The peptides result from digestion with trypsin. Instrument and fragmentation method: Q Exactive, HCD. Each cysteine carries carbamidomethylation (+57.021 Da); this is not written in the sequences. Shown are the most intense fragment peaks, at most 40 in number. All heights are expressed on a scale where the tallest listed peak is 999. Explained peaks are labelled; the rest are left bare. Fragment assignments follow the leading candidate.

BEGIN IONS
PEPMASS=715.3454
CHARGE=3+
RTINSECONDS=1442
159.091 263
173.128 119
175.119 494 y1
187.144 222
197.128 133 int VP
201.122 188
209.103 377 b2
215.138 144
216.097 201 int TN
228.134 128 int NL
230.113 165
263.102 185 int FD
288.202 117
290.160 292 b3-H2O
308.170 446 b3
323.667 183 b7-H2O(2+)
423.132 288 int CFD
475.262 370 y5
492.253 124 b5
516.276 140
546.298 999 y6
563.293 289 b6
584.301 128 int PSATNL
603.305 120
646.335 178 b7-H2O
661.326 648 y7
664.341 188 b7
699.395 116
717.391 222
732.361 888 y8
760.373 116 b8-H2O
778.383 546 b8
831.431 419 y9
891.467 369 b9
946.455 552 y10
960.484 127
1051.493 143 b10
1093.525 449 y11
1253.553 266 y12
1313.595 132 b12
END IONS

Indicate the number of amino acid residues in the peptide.
Peptide length = 21 residues.

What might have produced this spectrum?
HAVPSATNLCFDVADAGAATR
Confidence: 99%
Alternatives: none found

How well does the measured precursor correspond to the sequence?
+1.3 ppm, based on a calculated m/z of 715.3445.